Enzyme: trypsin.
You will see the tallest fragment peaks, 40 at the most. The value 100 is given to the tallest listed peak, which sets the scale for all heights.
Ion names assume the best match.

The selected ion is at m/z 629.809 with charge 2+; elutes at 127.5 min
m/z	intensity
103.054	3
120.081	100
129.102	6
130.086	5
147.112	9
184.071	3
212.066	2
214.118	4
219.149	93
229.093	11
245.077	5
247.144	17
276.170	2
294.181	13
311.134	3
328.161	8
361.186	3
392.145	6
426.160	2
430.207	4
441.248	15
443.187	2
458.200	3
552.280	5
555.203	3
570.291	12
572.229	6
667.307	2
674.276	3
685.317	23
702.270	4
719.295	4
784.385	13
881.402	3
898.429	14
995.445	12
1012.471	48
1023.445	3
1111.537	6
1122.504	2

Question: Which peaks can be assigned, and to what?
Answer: y1 +K 147.112, y2 +F 294.181, y3 +F 441.248, y4 +E 570.291, y5 +D 685.317, y6 +V 784.385, y7 +N 898.429, y8 +N 1012.471, y9 +V 1111.537, b2 +FV 247.144, b3 +N 361.186, y1-H2O 129.102, y1-NH3 130.086, y2-H2O 276.170, y4-H2O 552.280, y5-H2O 667.307, y7-NH3 881.402, y8-NH3 995.445, b4-NH3 458.200, a2 219.149, int(VN) 214.118, int(NN) 229.093, int(DE) 245.077, int(VNN) 328.161, int(DEF) 392.145, int(NNVD) 443.187, Imm-F 120.081

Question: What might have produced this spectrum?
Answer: FVNNVDEFFK
Estimated confidence: high, 99%

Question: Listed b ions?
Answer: b2 and b3.

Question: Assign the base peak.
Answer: m/z 120.081: Imm-F, the immonium ion of phenylalanine.